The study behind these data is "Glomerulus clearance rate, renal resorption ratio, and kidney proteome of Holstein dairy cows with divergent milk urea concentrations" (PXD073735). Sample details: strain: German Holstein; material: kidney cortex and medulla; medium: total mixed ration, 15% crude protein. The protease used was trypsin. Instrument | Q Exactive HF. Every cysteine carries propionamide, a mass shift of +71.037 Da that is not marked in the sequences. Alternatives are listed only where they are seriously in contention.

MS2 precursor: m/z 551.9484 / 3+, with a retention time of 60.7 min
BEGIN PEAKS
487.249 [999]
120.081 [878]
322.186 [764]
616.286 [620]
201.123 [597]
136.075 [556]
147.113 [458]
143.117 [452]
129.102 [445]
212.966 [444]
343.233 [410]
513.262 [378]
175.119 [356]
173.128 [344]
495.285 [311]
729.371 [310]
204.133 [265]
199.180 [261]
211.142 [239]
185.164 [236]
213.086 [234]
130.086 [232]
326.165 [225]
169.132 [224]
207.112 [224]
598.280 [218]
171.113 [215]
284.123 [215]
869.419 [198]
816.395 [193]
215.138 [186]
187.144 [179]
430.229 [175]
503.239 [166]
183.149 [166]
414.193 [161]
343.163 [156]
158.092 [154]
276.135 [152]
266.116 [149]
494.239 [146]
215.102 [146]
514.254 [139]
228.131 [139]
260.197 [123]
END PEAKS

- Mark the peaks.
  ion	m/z
y1+ +K	147.113
y2+ +G	204.133
y4+ +PE	430.229
y5+ +G	487.249
y6+ +E	616.286
y7+ +L	729.371
y8+ +S	816.395
b2+ +VD	215.102
b5+ +INA	513.262
y1-H2O+	129.102
y1-NH3+	130.086
y6-H2O+	598.280
y10-NH3++	514.254
int APD	284.123
int DIN	343.163

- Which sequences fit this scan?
  VDINAPDLSLEGPEGK
Confidence: 0.99

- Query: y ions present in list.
  y1, y2, y4, y5, y6, y7 and y8.